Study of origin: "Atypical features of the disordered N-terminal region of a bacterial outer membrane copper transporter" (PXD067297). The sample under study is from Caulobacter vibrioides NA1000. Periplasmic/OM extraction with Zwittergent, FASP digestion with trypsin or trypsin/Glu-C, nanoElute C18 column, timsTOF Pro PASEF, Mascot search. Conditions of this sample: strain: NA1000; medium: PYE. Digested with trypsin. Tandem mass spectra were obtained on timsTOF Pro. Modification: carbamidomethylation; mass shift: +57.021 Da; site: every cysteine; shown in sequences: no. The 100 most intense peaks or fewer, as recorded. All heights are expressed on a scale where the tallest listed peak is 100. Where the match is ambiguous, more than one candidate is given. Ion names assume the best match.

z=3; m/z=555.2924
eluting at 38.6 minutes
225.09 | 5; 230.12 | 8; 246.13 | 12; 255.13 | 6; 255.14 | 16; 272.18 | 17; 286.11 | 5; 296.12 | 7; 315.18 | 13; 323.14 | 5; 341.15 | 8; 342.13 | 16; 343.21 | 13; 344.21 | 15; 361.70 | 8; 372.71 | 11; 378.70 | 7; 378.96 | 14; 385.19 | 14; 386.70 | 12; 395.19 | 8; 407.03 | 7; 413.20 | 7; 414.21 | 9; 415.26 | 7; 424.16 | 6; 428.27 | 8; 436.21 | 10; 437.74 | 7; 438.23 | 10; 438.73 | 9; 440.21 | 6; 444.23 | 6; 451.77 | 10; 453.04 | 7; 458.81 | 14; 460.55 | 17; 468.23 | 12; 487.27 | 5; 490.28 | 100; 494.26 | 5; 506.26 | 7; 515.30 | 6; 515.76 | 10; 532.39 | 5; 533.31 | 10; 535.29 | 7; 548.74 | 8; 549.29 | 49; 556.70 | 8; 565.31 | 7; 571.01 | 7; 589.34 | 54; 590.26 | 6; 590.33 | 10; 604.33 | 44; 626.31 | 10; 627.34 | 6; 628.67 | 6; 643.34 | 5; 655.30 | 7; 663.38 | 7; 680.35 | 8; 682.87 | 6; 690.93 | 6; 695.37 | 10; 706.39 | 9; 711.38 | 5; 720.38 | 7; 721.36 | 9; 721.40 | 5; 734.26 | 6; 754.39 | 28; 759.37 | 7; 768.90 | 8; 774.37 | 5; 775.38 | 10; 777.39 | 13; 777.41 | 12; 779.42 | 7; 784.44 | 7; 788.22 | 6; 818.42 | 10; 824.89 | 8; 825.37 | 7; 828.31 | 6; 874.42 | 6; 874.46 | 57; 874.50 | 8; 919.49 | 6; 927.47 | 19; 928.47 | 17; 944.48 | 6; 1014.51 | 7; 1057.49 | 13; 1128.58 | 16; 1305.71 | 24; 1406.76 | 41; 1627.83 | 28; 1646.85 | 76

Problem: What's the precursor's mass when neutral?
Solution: It comes to 1662.855 Da, via (m/z − 1.00728) × 3.

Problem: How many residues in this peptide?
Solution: 15 amino acid residues.

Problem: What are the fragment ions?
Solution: a2 at 230.12, y2-NH3 at 255.14, y2 at 272.18, b3-H2O at 341.15, b3-NH3 at 342.13, y3 at 343.21, int PGMV at 385.19, b7-H2O++ at 386.70, y8++ at 437.74, b4-H2O at 440.21, b8++ at 444.23, y4 at 490.28, precursor-H2O+++ at 549.29, y5 at 589.34, b6-NH3 at 626.31, b6 at 643.34, y13-NH3++ at 695.37, y6 at 720.38, y7 at 777.41, y8 at 874.46, b9-NH3 at 927.47, b9-NH3 13C at 928.47, b9 at 944.48, y12 at 1305.71, y13 at 1406.76

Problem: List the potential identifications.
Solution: QETVGKFPGMVFAPR
How sure: high, 99%

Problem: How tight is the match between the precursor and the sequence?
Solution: The calculated m/z comes out at 555.2923, for an error of +0.1 ppm.

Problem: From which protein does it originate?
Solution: Tol-Pal system protein TolB (tolB, Q9A3H4), residues 237 to 251.

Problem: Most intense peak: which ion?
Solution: That's y4 at m/z 490.28, in other words the last 4 residues (FAPR), charge 1+.

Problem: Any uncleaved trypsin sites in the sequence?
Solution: The peptide has 1, after K6.